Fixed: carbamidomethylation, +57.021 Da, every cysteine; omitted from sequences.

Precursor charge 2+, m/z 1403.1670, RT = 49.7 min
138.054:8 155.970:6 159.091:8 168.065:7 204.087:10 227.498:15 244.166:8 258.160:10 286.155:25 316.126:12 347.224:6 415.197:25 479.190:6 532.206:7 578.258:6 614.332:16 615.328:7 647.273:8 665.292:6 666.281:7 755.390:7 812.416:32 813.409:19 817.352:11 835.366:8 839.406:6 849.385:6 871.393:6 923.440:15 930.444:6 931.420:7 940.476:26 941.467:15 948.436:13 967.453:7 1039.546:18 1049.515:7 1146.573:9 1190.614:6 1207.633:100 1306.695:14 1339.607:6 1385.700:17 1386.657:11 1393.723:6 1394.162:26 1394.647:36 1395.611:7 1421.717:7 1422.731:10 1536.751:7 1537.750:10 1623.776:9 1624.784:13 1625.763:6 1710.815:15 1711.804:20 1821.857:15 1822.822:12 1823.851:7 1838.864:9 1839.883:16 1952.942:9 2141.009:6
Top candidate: VWEYSSTIQSSDDVPAVQGSSSFSLK as its M+1 isotope
Assignment confidence: moderate
Other candidates: VWEYSSTIQ[Deamidated]SSDDVPAVQGSSSFSLK, very weak
Either deamidation, or the instrument picked a heavier isotope.
Measured neutral mass: 2804.319 Da (M+1 peak)
Ion assignments (best match):
138.054 8 ?
155.970 6 ?
159.091 8 immonium W
168.065 7 ?
204.087 10 ?
227.498 15 ?
244.166 8 ?
258.160 10 a2
286.155 25 b2
316.126 12 ?
347.224 6 y3
415.197 25 b3
479.190 6 WEY internal
532.206 7 ?
578.258 6 b4
614.332 16 ?
615.328 7 ?
647.273 8 b5-H2O
665.292 6 b5
666.281 7 ?
755.390 7 y7
812.416 32 y8
813.409 19 ?
817.352 11 ?
835.366 8 b7-H2O
839.406 6 ?
849.385 6 ?
871.393 6 ?
923.440 15 y9-NH3
930.444 6 ?
931.420 7 ?
940.476 26 y9
941.467 15 ?
948.436 13 b8-H2O
967.453 7 ?
1039.546 18 y10
1049.515 7 ?
1146.573 9 ?
1190.614 6 y12-NH3
1207.633 100 y12
1306.695 14 y13
1339.607 6 ?
1385.700 17 ?
1386.657 11 ?
1393.723 6 ?
1394.162 26 prec-NH3 2+
1394.647 36 ?
1395.611 7 ?
1421.717 7 y14
1422.731 10 y14 isotope
1536.751 7 y15
1537.750 10 y15 isotope
1623.776 9 y16
1624.784 13 y16 isotope
1625.763 6 ?
1710.815 15 y17
1711.804 20 ?
1821.857 15 y18-NH3
1822.822 12 ?
1823.851 7 ?
1838.864 9 y18
1839.883 16 y18 isotope
1952.942 9 ?
2141.009 6 ?

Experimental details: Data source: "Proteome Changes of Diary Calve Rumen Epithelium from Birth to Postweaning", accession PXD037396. The sample was taken from Bos taurus. Recorded for this sample: strain: Holstein; material: rumen epithelium. Enzyme: trypsin. Precursors were fragmented using HCD; instrument: Q Exactive HF.